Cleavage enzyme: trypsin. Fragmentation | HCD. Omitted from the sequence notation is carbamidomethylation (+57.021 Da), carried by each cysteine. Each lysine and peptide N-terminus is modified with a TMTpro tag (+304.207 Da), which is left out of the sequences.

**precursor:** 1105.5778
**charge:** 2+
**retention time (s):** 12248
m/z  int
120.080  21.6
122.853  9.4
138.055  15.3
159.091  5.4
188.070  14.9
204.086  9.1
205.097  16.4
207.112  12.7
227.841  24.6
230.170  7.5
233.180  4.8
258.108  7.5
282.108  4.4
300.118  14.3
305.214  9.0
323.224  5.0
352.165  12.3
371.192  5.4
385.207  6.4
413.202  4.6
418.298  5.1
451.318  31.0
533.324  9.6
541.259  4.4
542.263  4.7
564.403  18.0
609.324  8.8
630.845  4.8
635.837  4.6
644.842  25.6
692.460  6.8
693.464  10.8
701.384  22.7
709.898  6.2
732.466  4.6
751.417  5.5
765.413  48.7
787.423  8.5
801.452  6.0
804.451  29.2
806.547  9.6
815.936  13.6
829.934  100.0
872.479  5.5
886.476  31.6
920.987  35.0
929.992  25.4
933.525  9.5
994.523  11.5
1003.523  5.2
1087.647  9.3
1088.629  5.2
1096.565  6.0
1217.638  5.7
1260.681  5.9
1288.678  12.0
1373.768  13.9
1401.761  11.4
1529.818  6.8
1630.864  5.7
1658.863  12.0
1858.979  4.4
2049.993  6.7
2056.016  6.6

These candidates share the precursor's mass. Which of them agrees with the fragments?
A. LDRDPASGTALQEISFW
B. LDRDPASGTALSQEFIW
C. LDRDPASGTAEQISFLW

(A)
For the b and y ions, the match counts are 19 for A, 11 for B and 11 for C.

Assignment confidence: 99%
What each peak is: 829.934 -> b13 2+, 765.413 -> b12 2+, 920.987 -> b15-H2O 2+, 886.476 -> b14 2+, 804.451 -> b4, 644.842 -> b10 2+, 929.992 -> b15 2+, 701.384 -> b11 2+, 120.080 -> imm. F, 205.097 -> y1, 1373.768 -> a11, 352.165 -> y2, 1658.863 -> b13, 1288.678 -> b10, 994.523 -> b16-H2O 2+, 1401.761 -> b11, 533.324 -> b2, 305.214 -> cleaved tag, 609.324 -> b9 2+, 787.423 -> b4-NH3, 258.108 -> internal-QE, 1529.818 -> b12, 1096.565 -> p-H2O 2+, 1260.681 -> a10, 1217.638 -> b9, 1630.864 -> a13, 371.192 -> internal-LQE, 159.091 -> imm. W, 1003.523 -> b16 2+, 418.298 -> b1, 635.837 -> b10-H2O 2+, 1858.979 -> b15